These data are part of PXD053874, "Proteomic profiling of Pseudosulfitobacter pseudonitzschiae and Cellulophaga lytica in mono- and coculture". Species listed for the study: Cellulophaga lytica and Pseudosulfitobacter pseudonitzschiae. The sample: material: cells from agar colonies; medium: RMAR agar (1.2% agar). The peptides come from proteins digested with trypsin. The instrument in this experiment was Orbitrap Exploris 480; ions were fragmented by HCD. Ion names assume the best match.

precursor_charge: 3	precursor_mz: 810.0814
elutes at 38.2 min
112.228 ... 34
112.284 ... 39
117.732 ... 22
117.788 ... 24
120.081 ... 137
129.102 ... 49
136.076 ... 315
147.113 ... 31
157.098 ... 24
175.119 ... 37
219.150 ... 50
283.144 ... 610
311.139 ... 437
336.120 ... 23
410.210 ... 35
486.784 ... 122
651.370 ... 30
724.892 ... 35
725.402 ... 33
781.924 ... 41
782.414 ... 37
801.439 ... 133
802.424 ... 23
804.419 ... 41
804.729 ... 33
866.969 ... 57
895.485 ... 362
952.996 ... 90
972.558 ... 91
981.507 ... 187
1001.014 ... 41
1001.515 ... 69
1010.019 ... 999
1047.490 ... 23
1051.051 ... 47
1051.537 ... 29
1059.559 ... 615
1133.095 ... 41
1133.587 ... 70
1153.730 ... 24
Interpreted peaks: immonium F at 120.081, internal VG-CO at 129.102, immonium Y at 136.076, internal VG at 157.098, y1 at 175.119, a2 at 283.144, b2 at 311.139, b3 at 410.210, y8 2+ at 486.784, y11 2+ at 651.370, y12 2+ at 724.892, y13 2+ at 781.924, y15 2+ at 866.969, y16 2+ at 895.485, y17 2+ at 952.996, y8 at 972.558, y18 2+ at 981.507, y19-H2O 2+ at 1001.014, y19-NH3 2+ at 1001.515, y19 2+ at 1010.019, y20-NH3 2+ at 1051.051, y20 2+ at 1059.559, y21 2+ at 1133.095, y21 2+ isotope at 1133.587
Leading candidate: YFVGGDGLGNFTLDGRETIQLR (0.99)
PTMs: none
Precursor error: +1.7 ppm
Share of listed intensity explained: 88%
Bond coverage: 12 of 21
Source protein: Outer membrane protein assembly complex, YaeT protein (Celly_1946, F0RD67)
Residues whose order the peaks leave open: L8-G9, T12-D14, G15-L21